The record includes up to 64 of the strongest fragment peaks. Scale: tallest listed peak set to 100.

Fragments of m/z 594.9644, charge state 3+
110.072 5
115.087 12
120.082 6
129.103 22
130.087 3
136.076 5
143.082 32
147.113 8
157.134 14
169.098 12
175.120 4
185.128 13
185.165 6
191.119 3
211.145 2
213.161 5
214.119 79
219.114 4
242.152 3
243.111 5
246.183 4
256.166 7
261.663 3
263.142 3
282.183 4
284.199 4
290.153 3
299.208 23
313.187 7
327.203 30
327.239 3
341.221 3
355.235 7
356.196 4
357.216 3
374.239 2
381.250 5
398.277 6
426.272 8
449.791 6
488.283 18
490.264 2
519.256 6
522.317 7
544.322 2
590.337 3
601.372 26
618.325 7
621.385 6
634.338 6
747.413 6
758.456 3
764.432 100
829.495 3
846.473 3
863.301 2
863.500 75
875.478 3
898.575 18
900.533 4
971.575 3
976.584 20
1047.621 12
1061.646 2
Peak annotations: 175.120 = y1 | 522.317 = y4 | 261.663 = y4++ | 621.385 = y5 | 110.072 = Imm-H
Candidate: NNM[Oxidation]DTQTDIIVHLPR 0.55; else LAAYAQYQASQQNQAK 0.10
More than one peptide fits the precursor and some of the fragments.
Another precursor seems to contribute: AAALVYLNQVK [z=2] - 143.082 = b2 | 147.113 = y1 | 214.119 = b3 | 246.183 = y2 | 327.203 = b4 | 374.239 = y3 | 426.272 = b5 | 488.283 = y4 | 764.432 = y6 | 863.500 = y7 | 976.584 = y8 | 1047.621 = y9

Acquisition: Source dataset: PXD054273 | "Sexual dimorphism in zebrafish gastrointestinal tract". The analysed material came from Danio rerio. Sample details: material: gastrointestinal tract. The peptides result from digestion with trypsin. Instrument: Q Exactive HF, HCD.